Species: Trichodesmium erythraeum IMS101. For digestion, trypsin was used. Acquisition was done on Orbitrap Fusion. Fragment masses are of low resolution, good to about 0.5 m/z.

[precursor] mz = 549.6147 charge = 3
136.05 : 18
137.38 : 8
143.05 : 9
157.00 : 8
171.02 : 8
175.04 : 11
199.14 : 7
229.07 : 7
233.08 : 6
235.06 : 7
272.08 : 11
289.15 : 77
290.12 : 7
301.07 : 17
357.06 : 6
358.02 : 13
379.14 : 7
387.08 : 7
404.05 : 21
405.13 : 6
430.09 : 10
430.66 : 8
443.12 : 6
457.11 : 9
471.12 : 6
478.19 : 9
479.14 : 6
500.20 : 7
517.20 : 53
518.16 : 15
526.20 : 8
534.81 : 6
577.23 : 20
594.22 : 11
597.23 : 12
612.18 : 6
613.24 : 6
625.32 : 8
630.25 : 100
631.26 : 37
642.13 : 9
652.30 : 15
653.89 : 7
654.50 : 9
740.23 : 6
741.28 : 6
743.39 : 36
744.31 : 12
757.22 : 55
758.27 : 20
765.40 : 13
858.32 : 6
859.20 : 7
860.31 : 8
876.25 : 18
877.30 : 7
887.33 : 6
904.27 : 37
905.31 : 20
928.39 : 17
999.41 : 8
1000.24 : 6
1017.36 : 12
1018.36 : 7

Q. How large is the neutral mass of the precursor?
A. The calculation (m/z − 1.00728) × 3 returns 1645.822 Da.

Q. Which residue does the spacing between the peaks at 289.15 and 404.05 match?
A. A residue mass of 115.03, that of aspartate (D), matches the observed gap of 114.90.

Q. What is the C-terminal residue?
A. Arginine, i.e. R.

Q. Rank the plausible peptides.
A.
* YHGLGNDFILIDNR (secure)

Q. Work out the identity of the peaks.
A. y(1)-H2O (157.00); y(1) (175.04); y(2)-NH3 (272.08); y(2) (289.15); b(2) (301.07); b(3) (358.02); b(7)(2+) (379.14); y(3)-NH3 (387.08); y(3) (404.05); y(3) M+1 (405.13); a(4) (443.12); b(4) (471.12); y(4) (517.20); y(4) M+1 (518.16); y(5)-H2O (612.18); y(5) (630.25); y(5) M+1 (631.26); b(6) (642.13); b(7)-NH3 (740.23); y(6) (743.39); y(6) M+1 (744.31); b(7) (757.22); b(7) M+1 (758.27); b(8) (904.27); b(8) M+1 (905.31); b(9)-H2O (999.41); b(9)-H2O M+1 (1000.24); b(9) (1017.36); b(9) M+1 (1018.36)

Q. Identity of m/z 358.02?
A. The ion at m/z 358.02 is b(3), corresponding to the first 3 residues (YHG), charge 1+.